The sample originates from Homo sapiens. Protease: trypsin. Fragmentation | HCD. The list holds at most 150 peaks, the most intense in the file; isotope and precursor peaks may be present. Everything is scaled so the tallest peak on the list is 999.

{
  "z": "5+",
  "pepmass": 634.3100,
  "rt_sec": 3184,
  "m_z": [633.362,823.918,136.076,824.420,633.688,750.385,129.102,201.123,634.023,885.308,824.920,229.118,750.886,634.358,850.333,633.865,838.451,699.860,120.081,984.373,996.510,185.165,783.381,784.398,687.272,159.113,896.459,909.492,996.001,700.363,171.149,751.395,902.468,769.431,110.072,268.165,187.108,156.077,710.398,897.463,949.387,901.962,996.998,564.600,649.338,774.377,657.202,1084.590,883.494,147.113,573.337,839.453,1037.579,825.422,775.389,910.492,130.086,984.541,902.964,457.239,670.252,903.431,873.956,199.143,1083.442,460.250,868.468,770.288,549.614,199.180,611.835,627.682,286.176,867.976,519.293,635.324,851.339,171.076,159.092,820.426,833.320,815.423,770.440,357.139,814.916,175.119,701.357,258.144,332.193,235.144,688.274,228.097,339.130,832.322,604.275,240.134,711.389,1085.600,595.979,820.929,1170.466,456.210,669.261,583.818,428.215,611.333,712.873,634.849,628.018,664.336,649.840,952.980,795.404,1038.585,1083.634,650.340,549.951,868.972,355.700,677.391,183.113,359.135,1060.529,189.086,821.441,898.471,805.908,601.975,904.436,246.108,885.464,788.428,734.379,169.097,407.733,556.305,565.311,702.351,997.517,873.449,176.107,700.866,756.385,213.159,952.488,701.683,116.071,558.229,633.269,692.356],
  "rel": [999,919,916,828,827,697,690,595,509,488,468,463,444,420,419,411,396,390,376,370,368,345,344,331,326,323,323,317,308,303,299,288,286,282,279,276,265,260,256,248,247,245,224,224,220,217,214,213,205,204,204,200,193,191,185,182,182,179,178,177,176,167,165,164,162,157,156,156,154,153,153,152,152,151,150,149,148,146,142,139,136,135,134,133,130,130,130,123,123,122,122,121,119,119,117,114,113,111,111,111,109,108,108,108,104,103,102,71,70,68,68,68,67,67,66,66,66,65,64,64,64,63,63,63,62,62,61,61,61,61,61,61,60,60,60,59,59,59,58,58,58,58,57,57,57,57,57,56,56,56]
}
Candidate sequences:
#1 WGDAGAEYVVESTGVFTTMEKAGAHLQGGAK	strong
Mods: none
Molecular formula: C139H211N37O46S
Backbone bonds with an ion: 22 of 30
Protein: Glyceraldehyde-3-phosphate dehydrogenase (GAPDH, P04406)
Neutral mass: 3166.514 Da
Stretches of unproven order: W1-D3, A4-A6, G23-A24, G28-A30
Fragment matches: 823.92 is y(16)++, 136.08 is Imm-Y, 824.42 is y(16)++ iso1, 750.39 is y(15)++, 129.10 is y(1)-H2O, 201.12 is y(2)-NH3, 824.92 is y(16)++ iso2, 229.12 is int VE, 750.89 is y(15)++ iso1, 850.33 is b(8), 838.45 is y(9), 699.86 is y(14)++, 120.08 is Imm-F, 996.51 is y(20)++ iso1, 687.27 is b(7), 909.49 is y(10), 996.00 is y(20)++, 700.36 is y(14)++ iso1, 171.15 is int VV-CO, 902.47 is y(18)++ iso1, 110.07 is Imm-H, 710.40 is y(7), 901.96 is y(18)++, 649.34 is y(13)++, 147.11 is y(1), 573.34 is y(6), 839.45 is y(9) iso1, 1037.58 is y(11), 825.42 is y(16)++ iso3, 910.49 is y(10) iso1, 130.09 is y(1)-NH3, 902.96 is y(18)++ iso2, 903.43 is b(26)+++, 199.14 is int VV, 460.25 is y(5), 549.61 is y(16)+++, 519.29 is y(11)++, 851.34 is b(8) iso1, 171.08 is int ST-H2O, 159.09 is Imm-W, 815.42 is y(16)-H2O++ iso1, 814.92 is y(16)-H2O++, 258.14 is y(3)-NH3, 332.19 is y(4), 688.27 is b(7) iso1, 228.10 is int STG-H2O, 832.32 is b(8)-H2O, 669.26 is b(7)-H2O, 583.82 is y(12)++, 664.34 is y(20)+++, 649.84 is y(13)++ iso1, 1038.59 is y(11) iso1, 650.34 is y(13)++ iso2, 549.95 is y(16)+++ iso1, 355.70 is y(7)++, 359.14 is b(3), 1060.53 is y(21)++, 189.09 is int ST, 246.11 is int STG, 556.31 is y(6)-NH3, 873.45 is y(17)++, 700.87 is y(14)++ iso2, 952.49 is y(19)++, 558.23 is b(6)